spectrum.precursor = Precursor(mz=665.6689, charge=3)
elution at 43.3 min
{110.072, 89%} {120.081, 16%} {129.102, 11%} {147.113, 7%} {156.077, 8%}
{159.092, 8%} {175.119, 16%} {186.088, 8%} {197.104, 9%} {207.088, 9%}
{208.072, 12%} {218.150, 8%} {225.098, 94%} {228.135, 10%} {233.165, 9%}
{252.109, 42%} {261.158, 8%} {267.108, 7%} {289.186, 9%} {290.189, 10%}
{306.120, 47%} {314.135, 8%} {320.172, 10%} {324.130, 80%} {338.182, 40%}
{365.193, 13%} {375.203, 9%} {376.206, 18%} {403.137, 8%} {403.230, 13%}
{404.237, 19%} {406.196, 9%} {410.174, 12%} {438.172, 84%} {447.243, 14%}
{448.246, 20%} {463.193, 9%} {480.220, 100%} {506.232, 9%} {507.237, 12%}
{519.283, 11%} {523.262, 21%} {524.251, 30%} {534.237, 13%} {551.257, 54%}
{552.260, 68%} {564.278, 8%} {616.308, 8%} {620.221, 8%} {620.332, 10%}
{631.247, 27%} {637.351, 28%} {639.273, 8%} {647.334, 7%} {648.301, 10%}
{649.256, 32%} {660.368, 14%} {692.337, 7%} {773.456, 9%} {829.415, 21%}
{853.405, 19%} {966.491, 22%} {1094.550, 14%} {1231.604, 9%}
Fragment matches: 175.119: y1 +R, 524.251: y4 +FSD, 639.273: y5 +D, 853.405: y7 +TI, 966.491: y8 +L, 1094.550: y9 +Q, 1231.604: y10 +H, 616.308: y10(2+), 829.415: y14(2+), 225.098: b2 +SH, 338.182: b3 +L, 564.278: b5 +PE, 506.232: y4-18, 207.088: b2-18, 320.172: b3-18, 197.104: a2, 314.135: PES internal, 692.337: PESLHQ internal, 110.072: Imm-H, 120.081: Imm-F
ID: SHLPESLHQLTIDFSDR
Estimated confidence: 0.99
Mass error: -0.4 ppm | Explained intensity: 32% | Bond coverage: 10 of 16 | Specificity: one end was not made by the enzyme

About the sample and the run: Cleavage enzyme: trypsin. Peptides were fragmented with HCD and the spectra were recorded on Q Exactive.